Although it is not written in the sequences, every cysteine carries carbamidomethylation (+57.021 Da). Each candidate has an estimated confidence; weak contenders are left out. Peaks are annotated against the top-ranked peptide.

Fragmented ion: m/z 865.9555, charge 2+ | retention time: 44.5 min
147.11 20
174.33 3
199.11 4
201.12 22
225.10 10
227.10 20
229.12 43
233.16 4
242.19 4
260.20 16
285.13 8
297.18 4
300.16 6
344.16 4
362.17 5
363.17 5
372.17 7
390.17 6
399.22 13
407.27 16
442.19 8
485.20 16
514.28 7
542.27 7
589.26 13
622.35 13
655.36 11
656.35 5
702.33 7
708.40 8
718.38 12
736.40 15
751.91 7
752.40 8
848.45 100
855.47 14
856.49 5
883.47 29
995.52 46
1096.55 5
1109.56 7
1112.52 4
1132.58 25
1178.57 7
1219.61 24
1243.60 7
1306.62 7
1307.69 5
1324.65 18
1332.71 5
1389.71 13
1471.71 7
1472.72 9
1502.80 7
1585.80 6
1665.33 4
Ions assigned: y1 at 147.11 | internal PE-CO at 199.11 | a2 at 201.12 | internal SH at 225.10 | internal PE at 227.10 | b2 at 229.12 | y2-H2O at 242.19 | y2 at 260.20 | internal HF at 285.13 | internal ELG at 300.16 | internal SQF at 363.17 | internal SHF at 372.17 | b4 at 399.22 | y3 at 407.27 | internal PESQ at 442.19 | internal PESQF at 589.26 | y5 at 622.35 | b7-H2O at 718.38 | b7 at 736.40 | y13++ at 751.91 | y13++ iso1 at 752.40 | y7 at 848.45 | a8 at 855.47 | b8 at 883.47 | y8 at 995.52 | b10 at 1109.56 | y9 at 1132.58 | b11-H2O at 1178.57 | y10 at 1219.61 | b12 at 1324.65 | y11 at 1332.71 | y12 at 1389.71 | b13 at 1471.71 | b13 iso1 at 1472.72 | y13 at 1502.80
Possible sequences: {"VELGLSHFPESQFLK": "99%"}
PTMs: none
Monoisotopic mass: 1729.9039 Da
Mass error: -4.3 ppm
Share of listed intensity explained: 82%
Bond coverage: 11 of 14
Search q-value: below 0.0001
Protein: Enhancer of translation termination 1 (ETT1, Q08421)
Residues: 144-158
Organism: Saccharomyces cerevisiae

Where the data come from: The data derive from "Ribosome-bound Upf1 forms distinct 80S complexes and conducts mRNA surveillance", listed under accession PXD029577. The analysed material came from Saccharomyces cerevisiae. RNase I-digested lysates; anti-FLAG immunopurification of ribosomes; sucrose cushion pelleting; short SDS-PAGE, in-gel trypsin digestion; nanoLC C18 reversed-phase, 60 min gradient; data-dependent HCD MS/MS on Orbitrap Fusion Lumos or Q Exactive. Experimental condition: method: Orbitrap Fusion Lumos, C-terminal FLAG tag dataset. Peptides were produced with trypsin as the protease.